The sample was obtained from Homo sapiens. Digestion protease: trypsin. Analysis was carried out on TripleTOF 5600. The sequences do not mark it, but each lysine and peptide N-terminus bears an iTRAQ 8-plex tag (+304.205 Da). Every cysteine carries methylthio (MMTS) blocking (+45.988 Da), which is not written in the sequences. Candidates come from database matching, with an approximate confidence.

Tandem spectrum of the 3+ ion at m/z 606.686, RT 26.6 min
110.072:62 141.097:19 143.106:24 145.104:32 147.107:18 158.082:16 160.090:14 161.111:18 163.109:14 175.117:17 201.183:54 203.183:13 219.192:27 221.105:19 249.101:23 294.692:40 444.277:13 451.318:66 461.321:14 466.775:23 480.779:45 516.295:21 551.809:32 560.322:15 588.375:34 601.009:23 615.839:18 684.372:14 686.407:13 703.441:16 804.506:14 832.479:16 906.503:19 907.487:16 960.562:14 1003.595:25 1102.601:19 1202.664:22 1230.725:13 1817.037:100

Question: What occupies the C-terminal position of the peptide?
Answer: K, that is, lysine.

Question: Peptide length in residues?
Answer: Residue count: 10.

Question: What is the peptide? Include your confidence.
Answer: RLEEQAAQHK, probability 99%

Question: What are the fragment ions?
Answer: 451.318 y1 | 110.072 immonium H | 480.779 b5++ | 294.692 y2++ | 588.375 y2 | 551.809 b7++ | 601.009 precursor-NH3+++ | 516.295 b6++ | 1102.601 b7 | 615.839 b8++ | 832.479 b4 | 703.441 b3 | 684.372 b9++ | 461.321 b1 | 686.407 b3-NH3

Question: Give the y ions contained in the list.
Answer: y1 and y2.

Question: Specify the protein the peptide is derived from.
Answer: Plectin (PLEC, Q15149), residues 2016 to 2025.

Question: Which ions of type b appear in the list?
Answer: b1, b3, b4, b5, b6, b7, b8 and b9.

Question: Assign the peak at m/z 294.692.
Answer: The identity of the m/z 294.692 peak is y2++: the last 2 residues (HK), charge 2+.